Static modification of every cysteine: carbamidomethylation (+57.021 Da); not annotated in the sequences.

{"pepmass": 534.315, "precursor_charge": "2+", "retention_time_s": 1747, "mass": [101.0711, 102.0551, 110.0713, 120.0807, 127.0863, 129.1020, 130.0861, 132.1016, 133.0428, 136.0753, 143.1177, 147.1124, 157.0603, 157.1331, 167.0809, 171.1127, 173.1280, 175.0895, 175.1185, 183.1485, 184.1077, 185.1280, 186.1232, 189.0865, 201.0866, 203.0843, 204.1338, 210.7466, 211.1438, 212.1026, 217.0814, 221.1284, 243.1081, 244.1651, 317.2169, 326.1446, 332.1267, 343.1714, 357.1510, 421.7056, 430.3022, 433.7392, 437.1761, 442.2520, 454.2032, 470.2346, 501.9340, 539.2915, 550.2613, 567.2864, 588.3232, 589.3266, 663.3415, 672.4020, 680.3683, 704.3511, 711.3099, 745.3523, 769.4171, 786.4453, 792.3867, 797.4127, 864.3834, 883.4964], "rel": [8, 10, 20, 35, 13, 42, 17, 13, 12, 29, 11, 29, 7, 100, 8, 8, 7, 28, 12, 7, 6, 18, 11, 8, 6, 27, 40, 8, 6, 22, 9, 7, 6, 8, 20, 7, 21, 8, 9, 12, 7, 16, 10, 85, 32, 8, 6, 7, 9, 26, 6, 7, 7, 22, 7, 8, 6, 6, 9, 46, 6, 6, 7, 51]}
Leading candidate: AIPNNQILGK
How sure: 0.99
Close rivals: none in contention
Monoisotopic mass: 1066.6135 Da | Precursor neutral mass: 1066.615 Da
Fragment annotation: 101.0711 [Q immonium], 129.1020 [y1-H2O], 130.0861 [y1-NH3], 143.1177 [internal LG-CO], 147.1124 [y1], 157.1331 [a2], 171.1127 [internal LG], 183.1485 [internal IP-CO], 184.1077 [internal PN-CO], 185.1280 [b2], 186.1232 [y2-H2O], 204.1338 [y2], 211.1438 [internal IP], 212.1026 [internal PN], 243.1081 [internal NQ], 317.2169 [y3], 326.1446 [internal PNN], 357.1510 [internal NNQ], 430.3022 [y4], 433.7392 [y8-NH3++], 442.2520 [y8++], 454.2032 [internal PNNQ], 470.2346 [internal NNQI], 567.2864 [internal PNNQI], 672.4020 [y6], 680.3683 [internal PNNQIL], 769.4171 [y7-NH3], 786.4453 [y7], 883.4964 [y8]

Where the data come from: In terms of species, the sample is from Actinia fragacea. Protease for the digest: trypsin. For these measurements the instrument was Q Exactive HF.